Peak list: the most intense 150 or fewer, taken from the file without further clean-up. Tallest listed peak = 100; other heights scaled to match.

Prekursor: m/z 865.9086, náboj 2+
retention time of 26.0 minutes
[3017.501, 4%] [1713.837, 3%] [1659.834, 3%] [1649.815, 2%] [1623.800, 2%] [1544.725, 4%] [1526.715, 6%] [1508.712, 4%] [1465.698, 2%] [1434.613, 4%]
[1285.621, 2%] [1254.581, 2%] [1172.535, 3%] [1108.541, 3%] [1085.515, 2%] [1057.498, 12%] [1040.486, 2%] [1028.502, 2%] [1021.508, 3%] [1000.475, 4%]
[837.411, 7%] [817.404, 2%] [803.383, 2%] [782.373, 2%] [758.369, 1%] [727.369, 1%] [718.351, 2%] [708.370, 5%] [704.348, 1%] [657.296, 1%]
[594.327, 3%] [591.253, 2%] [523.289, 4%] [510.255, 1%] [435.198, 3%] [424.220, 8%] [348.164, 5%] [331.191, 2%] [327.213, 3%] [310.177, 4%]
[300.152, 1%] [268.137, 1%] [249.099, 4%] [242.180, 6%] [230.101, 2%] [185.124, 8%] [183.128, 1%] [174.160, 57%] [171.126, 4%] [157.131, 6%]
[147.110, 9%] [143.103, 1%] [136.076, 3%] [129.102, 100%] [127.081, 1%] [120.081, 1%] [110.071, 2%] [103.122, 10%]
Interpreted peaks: 129.102 y1-H2O, 136.076 immonium Y, 310.177 y2, 424.220 y3, 510.255 b5-NH3, 523.289 y4, 594.327 y5, 657.296 b6-NH3, 708.370 y6, 837.411 y7, 1000.475 y8, 1057.498 y9, 1254.581 y11-CH4SO
Best candidate: LAIDNM(ox)GYENAVNYK (near certain, 99%)
Elemental formula: C75H115N19O26S; Calculated mass: 1729.7981 Da; Mass error: +2.6 ppm; Bonds covered: 8 of 14; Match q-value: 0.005; Stretches of unproven order: L1-M6, Y14-K15

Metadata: Digestion of the proteins employed trypsin.